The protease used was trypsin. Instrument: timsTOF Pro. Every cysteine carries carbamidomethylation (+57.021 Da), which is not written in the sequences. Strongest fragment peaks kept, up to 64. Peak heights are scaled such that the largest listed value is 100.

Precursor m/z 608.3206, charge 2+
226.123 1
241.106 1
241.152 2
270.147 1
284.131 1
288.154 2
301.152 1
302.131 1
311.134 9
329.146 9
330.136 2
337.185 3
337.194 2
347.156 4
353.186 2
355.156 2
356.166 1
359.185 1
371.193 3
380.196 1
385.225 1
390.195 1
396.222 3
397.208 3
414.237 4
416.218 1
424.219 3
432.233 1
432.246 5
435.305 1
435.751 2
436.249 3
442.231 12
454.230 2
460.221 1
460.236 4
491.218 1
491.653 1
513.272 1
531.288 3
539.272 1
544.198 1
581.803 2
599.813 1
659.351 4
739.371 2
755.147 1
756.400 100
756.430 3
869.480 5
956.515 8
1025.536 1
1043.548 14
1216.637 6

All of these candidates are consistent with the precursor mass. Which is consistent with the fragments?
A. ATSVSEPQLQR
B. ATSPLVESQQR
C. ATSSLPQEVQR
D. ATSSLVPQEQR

Choice C, ATSSLPQEVQR.

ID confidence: 0.99
Fragment assignments: 270.15 (int SSL-H2O), 288.15 (int SSL), 329.15 (b4-H2O+), 347.16 (b4+), 432.25 (a5+), 442.23 (b5-H2O+), 454.23 (int PQEV), 460.24 (b5+), 513.27 (y4-H2O+), 531.29 (y4+), 659.35 (y5+), 739.37 (y6-NH3+), 756.40 (y6+), 869.48 (y7+), 956.52 (y8+), 1025.54 (y9-H2O+), 1043.55 (y9+)